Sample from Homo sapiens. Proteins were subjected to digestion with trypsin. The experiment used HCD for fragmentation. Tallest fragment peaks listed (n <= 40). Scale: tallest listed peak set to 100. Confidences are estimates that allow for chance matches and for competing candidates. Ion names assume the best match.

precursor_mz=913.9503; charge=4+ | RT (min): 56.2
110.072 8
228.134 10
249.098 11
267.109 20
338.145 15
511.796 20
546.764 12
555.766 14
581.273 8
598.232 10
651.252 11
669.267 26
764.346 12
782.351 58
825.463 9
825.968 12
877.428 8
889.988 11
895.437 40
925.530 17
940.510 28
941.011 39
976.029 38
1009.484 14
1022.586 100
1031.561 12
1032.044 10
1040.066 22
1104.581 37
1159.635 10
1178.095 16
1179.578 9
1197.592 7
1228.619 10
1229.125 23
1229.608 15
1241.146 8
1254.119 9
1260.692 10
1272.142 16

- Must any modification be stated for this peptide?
  Yes, the following: oxidation on M13.

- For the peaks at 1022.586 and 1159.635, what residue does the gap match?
  The spacing of 137.049 matches histidine (H), whose residue mass is 137.059.

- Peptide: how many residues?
  Its length is 33 residues.

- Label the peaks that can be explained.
  110.072 immonium H | 228.134 internal-LN | 249.098 b2-H2O | 267.109 b2 | 338.145 b3 | 511.796 y10^2 | 546.764 b10-H2O^2 | 555.766 b10^2 | 598.232 b5 | 651.252 b6-H2O | 669.267 b6 | 764.346 b7-H2O | 782.351 b7 | 825.463 y15^2 | 825.968 y15^2 13C | 877.428 b8-H2O | 889.988 y16^2 | 895.437 b8 | 925.530 y9 | 940.510 y17^2 | 941.011 y17^2 13C | 976.029 y18^2 | 1009.484 b9 | 1022.586 y10 | 1040.066 y19^2 | 1104.581 y20^2 | 1159.635 y11 | 1178.095 y21^2 | 1228.619 y22^2 | 1229.125 y22^2 13C | 1260.692 y12 | 1272.142 y23^2

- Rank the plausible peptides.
  EHAMEALLNTSTM[+15.9949]EQATEYLLTHPPPIMGGVVR 0.99

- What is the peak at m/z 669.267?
  The peak at m/z 669.267 comes from b6, that is, the first 6 residues (EHAMEA), charge 1+.

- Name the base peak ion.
  m/z 1022.586 = y10; the last 10 residues (PPPIMGGVVR), charge 1+.